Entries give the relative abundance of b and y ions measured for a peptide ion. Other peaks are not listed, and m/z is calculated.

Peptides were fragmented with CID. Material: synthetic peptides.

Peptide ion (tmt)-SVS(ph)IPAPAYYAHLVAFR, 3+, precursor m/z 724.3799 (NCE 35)
[317.202]=2 b1
[322.187]=3 y2
[371.722]=11 y6(2+)
[393.224]=15 y3
[407.240]=7 y7(2+)
[416.271]=4 b2
[488.772]=6 y8(2+)
[492.293]=28 y4
[570.303]=23 y9(2+)
[583.269]=1 b3
[605.377]=28 y5
[654.348]=100 y11(2+)
[689.867]=6 y12(2+)
[696.353]=36 b4
[738.393]=27 y13(2+)
[742.436]=47 y6
[783.881]=12 b12(2+)
[793.406]=1 b5
[794.935]=22 y14(2+)
[813.473]=36 y7
[840.423]=25 b13(2+)
[864.443]=42 b6
[878.435]=2 y15(2+)
[889.958]=13 b14(2+)
[925.476]=6 b15(2+)
[927.969]=2 y16(2+)
[961.496]=3 b7
[976.536]=31 y8
[999.010]=5 b16(2+)
[1032.533]=11 b8
[1139.600]=14 y9
[1195.596]=5 b9
[1210.637]=5 y10
[1307.690]=13 y11
[1358.660]=1 b10
[1378.727]=1 y12
[1429.697]=4 b11
[1475.779]=1 y13

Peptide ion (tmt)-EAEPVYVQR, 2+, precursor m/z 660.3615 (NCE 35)
[303.178]=2 y2
[332.692]=1 y5(2+)
[359.213]=25 b1
[402.246]=7 y3
[430.250]=18 b2
[559.292]=81 b3
[565.309]=6 y4
[755.414]=47 b5
[761.430]=100 y6
[890.473]=20 y7
[918.477]=40 b6
[961.510]=39 y8
[1017.545]=24 b7
[1145.604]=19 b8

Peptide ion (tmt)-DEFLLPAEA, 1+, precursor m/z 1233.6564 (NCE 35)
[345.197]=3 b1
[474.240]=6 b2
[621.308]=15 b3
[734.392]=50 b4
[847.476]=100 b5
[889.467]=1 y8
[944.529]=3 b6
[1015.566]=8 b7
[1144.609]=36 b8

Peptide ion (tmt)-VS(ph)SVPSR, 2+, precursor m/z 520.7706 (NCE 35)
[175.119]=7 y1
[262.151]=1 y2
[329.239]=5 b1
[359.204]=100 y3
[458.272]=9 y4
[496.237]=13 b2
[545.304]=32 y5
[583.269]=3 b3
[682.337]=51 b4
[712.303]=2 y6
[866.422]=2 b6

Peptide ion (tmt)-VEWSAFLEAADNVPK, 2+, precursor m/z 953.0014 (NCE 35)
[329.239]=11 b1
[343.234]=13 y3
[457.277]=26 y4
[458.281]=34 b2
[478.756]=5 y9(2+)
[552.290]=3 y10(2+)
[572.304]=13 y5
[587.809]=8 y11(2+)
[643.341]=16 y6
[644.361]=32 b3
[714.378]=34 y7
[731.393]=24 b4
[788.886]=24 y14(2+)
[802.430]=79 b5
[843.421]=37 y8
[1062.582]=63 b7
[1103.573]=16 y10
[1174.610]=16 y11
[1191.625]=74 b8
[1261.642]=13 y12
[1262.662]=37 b9
[1333.699]=29 b10
[1447.722]=13 y13
[1448.726]=68 b11
[1562.769]=34 b12
[1576.764]=13 y14
[1661.837]=100 b13

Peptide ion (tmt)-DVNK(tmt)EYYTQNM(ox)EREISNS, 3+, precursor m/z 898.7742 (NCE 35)
[345.197]=25 b1
[522.808]=75 b5(2+)
[604.340]=50 b6(2+)
[685.871]=75 b7(2+)
[705.353]=50 y6
[736.395]=25 b8(2+)
[800.425]=75 b9(2+)
[825.857]=50 y13(2+)
[857.446]=100 b10(2+)
[995.485]=50 b12(2+)
[1138.057]=25 b14(2+)
[1175.563]=50 y17(2+)
[1238.115]=100 b16(2+)

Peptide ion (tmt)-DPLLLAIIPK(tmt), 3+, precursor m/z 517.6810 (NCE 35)
[237.168]=3 y2(2+)
[293.710]=2 y3(2+)
[376.276]=5 y1
[385.771]=2 y5(2+)
[473.328]=100 y2
[498.855]=12 y7(2+)
[586.413]=8 y3
[852.539]=5 b6
[965.623]=3 b7